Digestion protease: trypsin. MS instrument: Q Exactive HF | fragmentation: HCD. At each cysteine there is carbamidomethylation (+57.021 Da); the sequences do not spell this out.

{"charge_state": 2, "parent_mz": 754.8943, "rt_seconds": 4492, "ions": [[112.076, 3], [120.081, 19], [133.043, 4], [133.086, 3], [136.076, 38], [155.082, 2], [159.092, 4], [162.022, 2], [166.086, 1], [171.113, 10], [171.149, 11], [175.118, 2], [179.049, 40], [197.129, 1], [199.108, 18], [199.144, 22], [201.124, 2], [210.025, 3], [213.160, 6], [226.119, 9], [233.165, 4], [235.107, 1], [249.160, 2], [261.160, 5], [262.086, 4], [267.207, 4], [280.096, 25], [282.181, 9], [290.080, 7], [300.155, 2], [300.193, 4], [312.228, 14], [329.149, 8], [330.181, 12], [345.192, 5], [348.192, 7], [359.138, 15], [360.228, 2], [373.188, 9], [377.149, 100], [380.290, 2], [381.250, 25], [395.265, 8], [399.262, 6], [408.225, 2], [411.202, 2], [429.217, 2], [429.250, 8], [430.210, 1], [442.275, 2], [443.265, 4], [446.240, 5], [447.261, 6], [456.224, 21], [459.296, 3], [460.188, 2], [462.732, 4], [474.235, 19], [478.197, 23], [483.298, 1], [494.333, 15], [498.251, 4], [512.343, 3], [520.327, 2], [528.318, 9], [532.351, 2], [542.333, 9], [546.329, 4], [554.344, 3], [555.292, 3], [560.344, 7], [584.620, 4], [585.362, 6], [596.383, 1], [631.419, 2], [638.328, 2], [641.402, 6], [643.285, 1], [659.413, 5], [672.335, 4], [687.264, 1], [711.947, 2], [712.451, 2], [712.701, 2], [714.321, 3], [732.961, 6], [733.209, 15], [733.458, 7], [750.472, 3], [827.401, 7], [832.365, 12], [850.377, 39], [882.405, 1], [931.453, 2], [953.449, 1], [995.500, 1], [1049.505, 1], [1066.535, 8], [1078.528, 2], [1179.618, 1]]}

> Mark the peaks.
120.081 (imm. F), 133.043 (imm. C(cam)), 155.082 (int PG), 171.113 (int TP-CO), 171.149 (a2), 179.049 (y1), 199.108 (int TP), 199.144 (b2), 201.124 (int SL), 213.160 (int VL), 226.119 (int PGA), 233.165 (int LF-CO), 235.107 (int FS), 261.160 (int LF), 262.086 (y2-H2O), 280.096 (y2), 300.155 (int TPT), 312.228 (b3), 330.181 (int LFS-H2O), 348.192 (int LFS), 359.138 (y3-H2O), 360.228 (int VLF), 373.188 (int PGAF), 377.149 (y3), 447.261 (int VLFS), 459.296 (b4), 460.188 (y4-H2O), 474.235 (int PGAFT), 478.197 (y4), 528.318 (b5-H2O), 546.329 (b5), 631.419 (a6), 641.402 (b6-H2O), 659.413 (b6), 832.365 (y8-H2O), 850.377 (y8)

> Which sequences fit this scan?
VVLFSLPGAFTPTC (prob. 0.99)

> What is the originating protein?
Peroxiredoxin sll1621 (sll1621, P73728), residues 42 to 55.

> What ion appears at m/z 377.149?
Peak m/z 377.149 -> y3: the last 3 residues (PTC), charge 1+.

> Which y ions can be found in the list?
y1, y2, y3, y4 and y8.